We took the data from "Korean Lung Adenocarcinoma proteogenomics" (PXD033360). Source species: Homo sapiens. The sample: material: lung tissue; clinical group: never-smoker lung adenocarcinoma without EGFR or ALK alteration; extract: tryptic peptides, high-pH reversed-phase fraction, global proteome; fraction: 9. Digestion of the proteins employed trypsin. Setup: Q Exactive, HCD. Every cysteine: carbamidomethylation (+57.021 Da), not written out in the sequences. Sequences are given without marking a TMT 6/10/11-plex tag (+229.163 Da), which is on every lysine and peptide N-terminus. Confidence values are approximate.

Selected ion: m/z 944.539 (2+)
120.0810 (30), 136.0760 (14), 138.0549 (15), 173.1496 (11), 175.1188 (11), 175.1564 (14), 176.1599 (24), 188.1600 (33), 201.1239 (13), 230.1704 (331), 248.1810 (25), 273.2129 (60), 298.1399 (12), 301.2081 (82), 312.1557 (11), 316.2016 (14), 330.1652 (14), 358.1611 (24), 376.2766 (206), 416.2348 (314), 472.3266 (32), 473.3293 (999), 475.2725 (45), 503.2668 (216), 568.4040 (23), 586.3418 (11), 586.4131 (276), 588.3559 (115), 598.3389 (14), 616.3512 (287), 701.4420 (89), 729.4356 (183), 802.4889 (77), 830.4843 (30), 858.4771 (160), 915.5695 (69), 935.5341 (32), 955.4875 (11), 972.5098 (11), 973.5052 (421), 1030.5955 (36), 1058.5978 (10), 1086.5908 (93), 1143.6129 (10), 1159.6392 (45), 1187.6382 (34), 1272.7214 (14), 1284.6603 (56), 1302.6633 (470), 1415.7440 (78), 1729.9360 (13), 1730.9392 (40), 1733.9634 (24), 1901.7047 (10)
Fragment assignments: 473.3293 -> y_2 | 1302.6633 -> b_10 | 973.5052 -> b_7 | 230.1704 -> cleaved tag | 416.2348 -> b_2 | 616.3512 -> b_4 | 586.4131 -> y_3 | 503.2668 -> b_3 | 376.2766 -> y_1 | 729.4356 -> b_5 | 858.4771 -> b_6 | 588.3559 -> a_4 | 1086.5908 -> b_8 | 701.4420 -> y_4 | 301.2081 -> b_1 | 1415.7440 -> b_11 | 802.4889 -> y_5 | 915.5695 -> y_6 | 273.2129 -> a_1 | 1284.6603 -> b_10-H2O | 1159.6392 -> y_8 | 475.2725 -> a_3 | 1030.5955 -> y_7 | 1187.6382 -> b_9 | 935.5341 -> precursor-H2O^2+ | 830.4843 -> a_6 | 358.1611 -> int. LED | 568.4040 -> y_3-H2O | 598.3389 -> b_4-H2O | 330.1652 -> int. DIT | 1272.7214 -> y_9 | 201.1239 -> int. SL | 955.4875 -> b_7-H2O | 312.1557 -> int. DIT-H2O | 1058.5978 -> a_8
Likeliest peptide: ADSLLEDITDIPK (confident)
Modifications: only the fixed ones | Chemical formula: C78[13C]8H144N16[15N]2O28 | Monoisotopic mass: 1887.0607 Da | Cleavages seen: 12 of 12 | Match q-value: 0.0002 | Protein's organism: Homo sapiens | Stretches of unproven order: none